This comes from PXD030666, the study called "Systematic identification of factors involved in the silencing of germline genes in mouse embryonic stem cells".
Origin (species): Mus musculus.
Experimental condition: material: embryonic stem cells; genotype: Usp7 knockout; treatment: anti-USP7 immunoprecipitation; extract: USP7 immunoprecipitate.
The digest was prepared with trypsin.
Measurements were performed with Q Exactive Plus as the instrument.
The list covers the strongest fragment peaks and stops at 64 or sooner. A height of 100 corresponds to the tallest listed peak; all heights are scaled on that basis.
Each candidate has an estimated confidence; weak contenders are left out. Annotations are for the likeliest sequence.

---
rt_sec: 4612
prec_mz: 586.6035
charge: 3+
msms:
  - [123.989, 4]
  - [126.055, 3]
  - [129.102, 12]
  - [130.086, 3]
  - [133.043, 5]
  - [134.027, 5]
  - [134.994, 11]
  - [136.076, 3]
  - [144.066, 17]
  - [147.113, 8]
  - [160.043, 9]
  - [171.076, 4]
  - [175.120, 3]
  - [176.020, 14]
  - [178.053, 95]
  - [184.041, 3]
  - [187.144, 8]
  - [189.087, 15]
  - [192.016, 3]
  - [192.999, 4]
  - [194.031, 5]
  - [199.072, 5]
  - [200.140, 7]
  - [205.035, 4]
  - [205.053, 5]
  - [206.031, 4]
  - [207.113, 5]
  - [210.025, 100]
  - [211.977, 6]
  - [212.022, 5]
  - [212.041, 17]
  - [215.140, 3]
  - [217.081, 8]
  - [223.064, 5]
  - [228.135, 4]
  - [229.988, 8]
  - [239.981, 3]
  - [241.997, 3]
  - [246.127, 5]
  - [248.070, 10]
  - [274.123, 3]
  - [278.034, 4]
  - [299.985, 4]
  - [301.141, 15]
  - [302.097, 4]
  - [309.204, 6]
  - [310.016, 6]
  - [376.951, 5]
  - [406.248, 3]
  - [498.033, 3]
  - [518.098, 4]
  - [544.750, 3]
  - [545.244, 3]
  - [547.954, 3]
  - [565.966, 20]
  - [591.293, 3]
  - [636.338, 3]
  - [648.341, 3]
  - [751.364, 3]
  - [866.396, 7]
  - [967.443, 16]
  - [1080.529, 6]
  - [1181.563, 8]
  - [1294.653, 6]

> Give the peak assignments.
y1 +K = 147.11, y3 +MK = 406.25, y5 +TE = 636.34, y6 +D = 751.36, y7 +D = 866.40, y8 +T = 967.44, y9 +L = 1080.53, y10 +T = 1181.56, y10^2 = 591.29, y11 +L = 1294.65, b2 +DT = 217.08, y1-H2O = 129.10, y1-NH3 = 130.09, b2-H2O = 199.07, a2 = 189.09, immonium C(cam) = 133.04

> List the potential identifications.
#1 DTSC[+57.0215]LTLTDDTEMKK - 99%

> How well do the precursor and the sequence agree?
Error +1.6 ppm vs. calculated m/z 586.6026.